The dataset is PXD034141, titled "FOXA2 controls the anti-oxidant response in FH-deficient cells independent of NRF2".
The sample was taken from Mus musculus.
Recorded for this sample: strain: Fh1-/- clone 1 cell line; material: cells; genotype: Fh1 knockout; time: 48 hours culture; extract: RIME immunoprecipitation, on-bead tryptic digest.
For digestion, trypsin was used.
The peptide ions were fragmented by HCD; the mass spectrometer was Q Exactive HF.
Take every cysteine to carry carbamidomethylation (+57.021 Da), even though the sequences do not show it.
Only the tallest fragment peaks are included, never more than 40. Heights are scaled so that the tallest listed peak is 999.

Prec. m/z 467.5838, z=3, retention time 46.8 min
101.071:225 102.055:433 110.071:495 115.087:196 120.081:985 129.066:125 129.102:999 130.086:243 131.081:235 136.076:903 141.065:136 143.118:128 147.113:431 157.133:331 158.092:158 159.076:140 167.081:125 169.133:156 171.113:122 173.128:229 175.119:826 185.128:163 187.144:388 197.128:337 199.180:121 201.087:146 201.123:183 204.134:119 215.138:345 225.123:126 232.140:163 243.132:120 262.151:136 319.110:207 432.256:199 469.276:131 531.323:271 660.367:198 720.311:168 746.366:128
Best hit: ALEAEQVEVTVGR
Estimated confidence: very high, 99%
Mods: none
Molecular formula: C59H101N17O22
Calculated monoisotopic mass: 1399.7307 Da
Mass error: -0.8 ppm
Backbone bonds with an ion: 6 of 12
Organism: Mus musculus
Observed mass: 1399.730 Da
Matched peaks: y(1) at 175.12, y(2) at 232.14, y(4) at 432.26, y(5) at 531.32, y(6) at 660.37, b(2) at 185.13, y(1)-NH3 at 158.09, a(2) at 157.13, imm Q at 101.07, imm E at 102.06